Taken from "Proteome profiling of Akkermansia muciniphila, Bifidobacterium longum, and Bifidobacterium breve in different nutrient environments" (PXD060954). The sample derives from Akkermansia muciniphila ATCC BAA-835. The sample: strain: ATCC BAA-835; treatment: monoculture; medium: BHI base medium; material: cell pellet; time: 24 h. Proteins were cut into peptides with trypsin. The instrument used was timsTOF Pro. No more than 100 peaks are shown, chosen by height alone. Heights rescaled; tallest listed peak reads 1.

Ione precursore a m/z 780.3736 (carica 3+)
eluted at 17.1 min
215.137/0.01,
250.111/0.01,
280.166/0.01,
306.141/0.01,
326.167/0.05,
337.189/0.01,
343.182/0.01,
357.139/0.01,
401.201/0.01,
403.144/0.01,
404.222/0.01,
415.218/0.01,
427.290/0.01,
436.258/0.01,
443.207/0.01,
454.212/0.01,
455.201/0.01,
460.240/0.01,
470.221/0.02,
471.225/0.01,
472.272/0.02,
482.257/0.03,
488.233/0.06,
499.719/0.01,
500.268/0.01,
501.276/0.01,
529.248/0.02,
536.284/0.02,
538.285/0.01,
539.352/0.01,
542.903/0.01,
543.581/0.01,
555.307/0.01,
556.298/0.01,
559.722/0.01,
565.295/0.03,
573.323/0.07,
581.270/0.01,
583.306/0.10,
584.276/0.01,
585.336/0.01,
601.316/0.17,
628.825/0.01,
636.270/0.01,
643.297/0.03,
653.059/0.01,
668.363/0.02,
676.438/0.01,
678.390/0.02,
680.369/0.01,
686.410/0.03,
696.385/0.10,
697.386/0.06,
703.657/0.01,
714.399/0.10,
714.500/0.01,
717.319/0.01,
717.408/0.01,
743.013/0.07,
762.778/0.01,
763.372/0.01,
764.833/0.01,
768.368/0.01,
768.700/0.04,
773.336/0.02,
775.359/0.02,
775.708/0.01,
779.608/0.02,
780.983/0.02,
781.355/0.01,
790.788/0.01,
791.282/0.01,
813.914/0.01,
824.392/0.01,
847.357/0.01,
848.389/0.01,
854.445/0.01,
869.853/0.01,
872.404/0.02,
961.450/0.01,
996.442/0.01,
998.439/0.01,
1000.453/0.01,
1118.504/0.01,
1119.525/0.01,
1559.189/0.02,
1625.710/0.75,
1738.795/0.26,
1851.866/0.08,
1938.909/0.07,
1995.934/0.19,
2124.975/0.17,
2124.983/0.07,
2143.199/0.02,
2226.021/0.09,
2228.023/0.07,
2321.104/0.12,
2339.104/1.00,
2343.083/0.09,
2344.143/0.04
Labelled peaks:
2339.104,prec
1625.710,y14
1738.795,y15
1995.934,y18
601.316,b6
714.399,b7
583.306,b6-H2O
696.385,b7-H2O
2226.021,y20
1851.866,y16
2124.983,y19
573.323,a6
1938.909,y17
697.386,b7-H2O isotope
488.233,b5
326.167,b3-H2O
686.410,a7
643.297,y5
470.221,b5-H2O
529.248,y4
401.201,b4
471.225,b5-H2O isotope
961.450,y17-NH3^2+
215.137,b2
455.201,y7^2+
764.833,y13^2+
460.240,a5
Peptide candidates: {"LTEGSLLPLSC[Carbamidomethyl]TASHENPC[Carbamidomethyl]PR": "firm"}
Molecular formula: C97H159N29O34S2 | Precursor error: -2.4 ppm | Share of listed intensity explained: 71% | Cleavages seen: 11 of 20 | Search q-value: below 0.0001 | Protein: Transcriptional regulator, BadM/Rrf2 family (Amuc_2012, B2UP51) | Taxon: Akkermansia muciniphila | Neutral mass: 2338.099 Da | Stretches of unproven order: L9-S14, H15-E16, P18-R21